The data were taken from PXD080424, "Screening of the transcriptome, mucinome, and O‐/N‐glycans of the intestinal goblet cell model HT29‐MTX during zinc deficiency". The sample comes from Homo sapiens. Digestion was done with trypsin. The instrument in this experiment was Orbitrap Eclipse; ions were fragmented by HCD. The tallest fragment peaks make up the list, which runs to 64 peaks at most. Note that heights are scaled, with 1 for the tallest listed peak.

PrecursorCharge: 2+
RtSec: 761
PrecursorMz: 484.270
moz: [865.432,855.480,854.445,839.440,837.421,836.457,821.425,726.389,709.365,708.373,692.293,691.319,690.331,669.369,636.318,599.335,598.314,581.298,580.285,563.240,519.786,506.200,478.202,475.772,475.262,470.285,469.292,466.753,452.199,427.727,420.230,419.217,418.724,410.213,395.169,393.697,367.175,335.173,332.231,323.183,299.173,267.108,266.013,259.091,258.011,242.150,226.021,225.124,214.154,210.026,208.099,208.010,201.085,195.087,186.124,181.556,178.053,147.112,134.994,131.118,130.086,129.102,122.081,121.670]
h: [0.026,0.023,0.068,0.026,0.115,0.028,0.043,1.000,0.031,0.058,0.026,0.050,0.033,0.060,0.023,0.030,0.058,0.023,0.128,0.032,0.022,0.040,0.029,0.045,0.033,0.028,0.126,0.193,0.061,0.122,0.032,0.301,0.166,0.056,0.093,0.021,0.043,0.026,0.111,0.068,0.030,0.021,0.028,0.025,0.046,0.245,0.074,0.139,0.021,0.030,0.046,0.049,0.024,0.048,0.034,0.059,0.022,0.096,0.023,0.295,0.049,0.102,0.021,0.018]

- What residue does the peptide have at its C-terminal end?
  Lysine (K)

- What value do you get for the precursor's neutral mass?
  966.525 Da [(m/z − 1.00728) × 2].

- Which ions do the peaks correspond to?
  129.102  y1-H2O
130.086  y1-NH3
147.112  y1
186.124  int. GK
195.087  int. HG
201.085  int. AE
214.154  a2
225.124  b2-NH3
242.150  b2
267.108  int. EH
299.173  b3
323.183  int. HGK
332.231  y3
395.169  int. GAEH
418.724  y8-H2O++
419.217  y8-NH3++
427.727  y8++
469.292  y4
475.262  parent-H2O++
581.298  y5-NH3
636.318  b6
669.369  y6
708.373  y7-H2O
709.365  y7-NH3
726.389  y7
821.425  b8
837.421  y8-NH3
854.445  y8

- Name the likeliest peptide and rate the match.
  1. LQGAEHGKK: firm, 99%

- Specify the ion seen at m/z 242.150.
  The peak at m/z 242.150 is the ion b2, which here means the first 2 residues (LQ), charge 1+.

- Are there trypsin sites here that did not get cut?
  Uncut after K8; total 1.

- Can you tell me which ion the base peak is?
  Peak at m/z 726.389, assigned y7: the last 7 residues (GAEHGKK), charge 1+.